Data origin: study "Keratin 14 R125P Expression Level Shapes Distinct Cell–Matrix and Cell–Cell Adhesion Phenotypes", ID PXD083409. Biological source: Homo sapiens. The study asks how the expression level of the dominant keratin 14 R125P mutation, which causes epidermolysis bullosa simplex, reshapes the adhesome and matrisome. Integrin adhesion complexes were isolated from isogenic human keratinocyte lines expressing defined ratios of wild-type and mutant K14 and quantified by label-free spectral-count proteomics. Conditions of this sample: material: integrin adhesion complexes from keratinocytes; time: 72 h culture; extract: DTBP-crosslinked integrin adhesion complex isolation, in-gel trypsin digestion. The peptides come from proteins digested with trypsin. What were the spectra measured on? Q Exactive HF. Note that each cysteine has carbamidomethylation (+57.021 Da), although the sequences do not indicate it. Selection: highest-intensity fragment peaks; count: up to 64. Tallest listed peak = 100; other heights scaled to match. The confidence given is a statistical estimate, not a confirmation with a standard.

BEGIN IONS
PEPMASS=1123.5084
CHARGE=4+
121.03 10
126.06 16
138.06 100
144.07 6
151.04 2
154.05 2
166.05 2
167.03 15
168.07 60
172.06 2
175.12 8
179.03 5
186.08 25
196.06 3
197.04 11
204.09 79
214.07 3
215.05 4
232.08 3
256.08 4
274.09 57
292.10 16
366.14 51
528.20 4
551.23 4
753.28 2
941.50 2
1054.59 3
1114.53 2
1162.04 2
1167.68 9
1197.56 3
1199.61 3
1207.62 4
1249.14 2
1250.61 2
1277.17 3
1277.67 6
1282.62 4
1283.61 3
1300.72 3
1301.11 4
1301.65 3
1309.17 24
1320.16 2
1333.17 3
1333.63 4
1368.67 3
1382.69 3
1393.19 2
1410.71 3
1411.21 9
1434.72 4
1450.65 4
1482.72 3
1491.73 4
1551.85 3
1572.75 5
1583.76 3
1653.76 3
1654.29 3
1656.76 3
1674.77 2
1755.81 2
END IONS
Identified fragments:
138.06 oxonium HexNAc fragment
144.07 oxonium HexNAc fragment
168.07 oxonium HexNAc-2H2O
175.12 y1
186.08 oxonium HexNAc-H2O
204.09 oxonium HexNAc
366.14 oxonium HexHexNAc
528.20 oxonium Hex2HexNAc
551.23 y4
753.28 y6
941.50 b8
1054.59 b9
1167.68 b10
1207.62 Y0++
1309.17 Y1++
1410.71 Y2++
1411.21 Y2++ isotope
1491.73 Y3++
1572.75 Y4++
Sequence: KIESINQQLLPLGNISDNM[Oxidation]DR, glycosylated (about 2077 Da of glycan, composition uncertain)
How sure: probable
Measured neutral mass: 4490.004 Da